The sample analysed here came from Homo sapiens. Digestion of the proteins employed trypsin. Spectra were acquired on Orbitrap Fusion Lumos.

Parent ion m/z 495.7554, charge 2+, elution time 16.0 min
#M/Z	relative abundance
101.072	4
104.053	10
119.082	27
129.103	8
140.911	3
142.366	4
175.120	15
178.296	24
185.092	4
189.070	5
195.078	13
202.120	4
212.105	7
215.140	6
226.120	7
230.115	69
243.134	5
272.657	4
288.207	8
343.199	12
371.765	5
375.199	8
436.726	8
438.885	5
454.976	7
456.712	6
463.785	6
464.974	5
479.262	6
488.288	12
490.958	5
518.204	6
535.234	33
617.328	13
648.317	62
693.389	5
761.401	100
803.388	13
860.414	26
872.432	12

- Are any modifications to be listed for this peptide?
  Yes. Modification entry: carbamidomethylation on C5.

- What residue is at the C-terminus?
  R = arginine.

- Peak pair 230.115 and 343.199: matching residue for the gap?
  The gap amounts to 113.084; the matching residue is leucine or isoleucine (L/I) at residue mass 113.084.

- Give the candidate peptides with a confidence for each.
  TQILC[Carbamidomethyl]AER
Confidence: secure, 99%

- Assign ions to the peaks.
  101.07 → imm(Q)
175.12 → y1+
202.12 → a2+
212.11 → b2-H2O+
230.12 → b2+
343.20 → b3+
375.20 → y3+
518.20 → y4-NH3+
535.23 → y4+
648.32 → y5+
761.40 → y6+
872.43 → y7-NH3+

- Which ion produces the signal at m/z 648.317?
  The peak at m/z 648.317 belongs to y5+, i.e. the last 5 residues (LCAER), charge 1+.

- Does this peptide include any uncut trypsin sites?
  It has none.

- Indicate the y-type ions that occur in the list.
  y1, y3, y4, y5 and y6.

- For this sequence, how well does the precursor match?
  Compared with the calculated m/z (495.7555), the error amounts to -0.2 ppm.